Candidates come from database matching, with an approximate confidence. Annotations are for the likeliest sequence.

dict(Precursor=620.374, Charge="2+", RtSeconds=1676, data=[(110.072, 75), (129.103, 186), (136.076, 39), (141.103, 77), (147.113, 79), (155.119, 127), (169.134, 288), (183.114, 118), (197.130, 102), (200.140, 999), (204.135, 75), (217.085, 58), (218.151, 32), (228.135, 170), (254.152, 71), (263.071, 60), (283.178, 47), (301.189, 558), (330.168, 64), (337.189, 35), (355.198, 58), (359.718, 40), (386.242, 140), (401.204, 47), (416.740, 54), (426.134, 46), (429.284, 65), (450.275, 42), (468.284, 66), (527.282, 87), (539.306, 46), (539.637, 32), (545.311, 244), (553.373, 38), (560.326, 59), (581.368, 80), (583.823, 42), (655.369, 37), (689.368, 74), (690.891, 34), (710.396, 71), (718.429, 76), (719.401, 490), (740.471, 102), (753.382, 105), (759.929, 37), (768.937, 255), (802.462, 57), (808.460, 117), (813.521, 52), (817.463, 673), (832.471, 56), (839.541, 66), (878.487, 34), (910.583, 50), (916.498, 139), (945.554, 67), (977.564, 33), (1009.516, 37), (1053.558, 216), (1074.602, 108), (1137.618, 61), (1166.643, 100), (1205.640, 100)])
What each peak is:
m/z 147.11: y1+
m/z 218.15: y2+
m/z 386.24: y4+
m/z 740.47: y7+
m/z 839.54: y8+
m/z 910.58: y9+
m/z 217.09: b2+
m/z 330.17: b3+
m/z 401.20: b4+
m/z 129.10: y1-H2O+
m/z 200.14: y2-H2O+
Candidate: TDLAVLQIPAAK (confidence 0.90)
PTMs: none; Protein match: Peptidase S1C (DEACI_2844, A0A8S0WZU4); Protein positions: 382-393; Species: Acididesulfobacillus acetoxydans; Order taken from the database: T1-D2, L6-I8, P9-A10
Likely co-fragmented peptide: NIPVGTLLHNIEMKPGK, charge 3, m/z 621.02; its peaks: y2+ 204.14, b2+ 228.14, y3+ 301.19, y4+ 429.28, y5+ 560.33, y6+ 689.37, y8+ 916.50, b9+ 945.55, y9+ 1053.56, y10+ 1166.64

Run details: Species: Acididesulfobacillus acetoxydans. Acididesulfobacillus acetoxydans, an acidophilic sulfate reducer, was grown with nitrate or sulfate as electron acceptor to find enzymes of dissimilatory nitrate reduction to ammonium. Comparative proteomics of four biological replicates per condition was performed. Conditions of this sample: strain: DSM 29876; material: cells; medium: anoxic basal medium with glycerol and yeast extract; time: mid-exponential phase; treatment: nitrate as electron acceptor (20 mM nitrate). Cleaved with trypsin. MS2 spectra: HCD, acquired on Orbitrap Exploris 480.